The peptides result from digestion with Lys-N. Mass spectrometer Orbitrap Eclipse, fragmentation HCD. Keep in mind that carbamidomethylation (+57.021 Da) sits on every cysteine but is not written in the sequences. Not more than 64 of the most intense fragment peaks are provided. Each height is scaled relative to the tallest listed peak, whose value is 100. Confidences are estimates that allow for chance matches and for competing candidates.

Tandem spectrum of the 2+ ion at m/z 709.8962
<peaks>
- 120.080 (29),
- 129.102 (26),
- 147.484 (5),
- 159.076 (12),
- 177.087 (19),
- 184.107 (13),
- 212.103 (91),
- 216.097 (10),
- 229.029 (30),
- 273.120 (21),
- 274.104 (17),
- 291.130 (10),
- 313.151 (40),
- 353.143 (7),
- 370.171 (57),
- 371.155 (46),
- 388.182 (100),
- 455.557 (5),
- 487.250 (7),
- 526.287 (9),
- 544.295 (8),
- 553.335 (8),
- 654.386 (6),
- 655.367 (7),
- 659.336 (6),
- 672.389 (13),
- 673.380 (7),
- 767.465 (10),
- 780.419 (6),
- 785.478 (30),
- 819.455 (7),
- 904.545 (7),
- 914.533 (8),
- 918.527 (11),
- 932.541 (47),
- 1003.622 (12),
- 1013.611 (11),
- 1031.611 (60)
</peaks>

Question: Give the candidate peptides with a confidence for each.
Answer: KLTLDTIFVPNTG - 99%

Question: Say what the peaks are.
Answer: 177.087 is y2; 291.130 is y3; 388.182 is y4; 487.250 is y5; 672.389 is b6; 785.478 is b7; 932.541 is b8; 1031.611 is b9; 159.076 is y2-H2O; 273.120 is y3-H2O; 274.104 is y3-NH3; 370.171 is y4-H2O; 371.155 is y4-NH3; 553.335 is b5-H2O; 654.386 is b6-H2O; 655.367 is b6-NH3; 767.465 is b7-H2O; 914.533 is b8-H2O; 1013.611 is b9-H2O; 904.545 is a8; 1003.622 is a9; 184.107 is int. PN-CO; 212.103 is int. PN; 216.097 is int. NT; 313.151 is int. PNT; 120.080 is F immonium

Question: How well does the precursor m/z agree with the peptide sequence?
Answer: The m/z should be 709.8981 in theory, so the error is -2.7 ppm.

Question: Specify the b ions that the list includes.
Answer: b6, b7, b8 and b9.

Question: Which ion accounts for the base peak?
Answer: The peak at m/z 388.182 is y4: the last 4 residues (PNTG), charge 1+.